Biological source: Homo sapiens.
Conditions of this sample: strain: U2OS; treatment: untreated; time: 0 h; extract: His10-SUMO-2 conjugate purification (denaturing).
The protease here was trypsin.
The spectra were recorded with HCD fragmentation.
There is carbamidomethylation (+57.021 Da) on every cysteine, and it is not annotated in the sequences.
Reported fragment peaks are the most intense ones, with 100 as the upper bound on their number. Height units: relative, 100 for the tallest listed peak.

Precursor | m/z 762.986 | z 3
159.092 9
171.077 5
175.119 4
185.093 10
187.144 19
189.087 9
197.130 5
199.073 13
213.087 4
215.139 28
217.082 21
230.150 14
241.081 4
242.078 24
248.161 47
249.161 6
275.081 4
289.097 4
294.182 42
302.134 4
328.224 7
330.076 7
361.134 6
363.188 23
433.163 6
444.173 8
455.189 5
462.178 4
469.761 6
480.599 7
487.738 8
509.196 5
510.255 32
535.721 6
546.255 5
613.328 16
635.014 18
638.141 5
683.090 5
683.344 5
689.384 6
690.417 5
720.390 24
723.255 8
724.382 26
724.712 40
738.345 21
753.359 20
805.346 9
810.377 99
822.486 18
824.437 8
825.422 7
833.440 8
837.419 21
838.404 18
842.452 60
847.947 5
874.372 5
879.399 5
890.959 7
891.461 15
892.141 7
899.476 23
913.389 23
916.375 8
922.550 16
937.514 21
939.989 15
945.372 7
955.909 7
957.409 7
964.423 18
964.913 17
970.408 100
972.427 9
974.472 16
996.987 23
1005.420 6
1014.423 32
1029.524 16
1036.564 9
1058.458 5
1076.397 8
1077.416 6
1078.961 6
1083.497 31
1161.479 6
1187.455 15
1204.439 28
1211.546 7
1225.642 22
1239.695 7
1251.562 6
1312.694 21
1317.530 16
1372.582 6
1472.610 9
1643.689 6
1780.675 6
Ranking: {"[+43.0058]-SETTSEHTCQLCGGWFDTK": "very strong"}
Chemical formula: C94H139N27O36S2
Theoretical neutral mass: 2285.9317 Da
Intensity explained: 39%
Cleavages seen: 15 of 18
Species: Homo sapiens
Residues whose order the peaks leave open: S5-E6, G14-W15, T18-K19
Peak annotations:
- W immonium, 159.092
- y_2-18, 230.150
- b_2-18, 242.078
- y_2, 248.161
- int(CGG), 275.081
- b_3, 361.134
- y_3, 363.188
- b_4-18, 444.173
- int(TSEH), 455.189
- b_4, 462.178
- y_4, 510.255
- y_6, 753.359
- y_13^2, 805.346
- y_7, 810.377
- y_15^2, 913.389
- b_8, 916.375
- y_8, 970.408
- y_17-18^2, 1005.420
- y_17^2, 1014.423
- b_9, 1076.397
- y_18^2, 1078.961
- y_9, 1083.497
- b_10, 1204.439
- y_10, 1211.546
- b_11, 1317.530
- y_12, 1472.610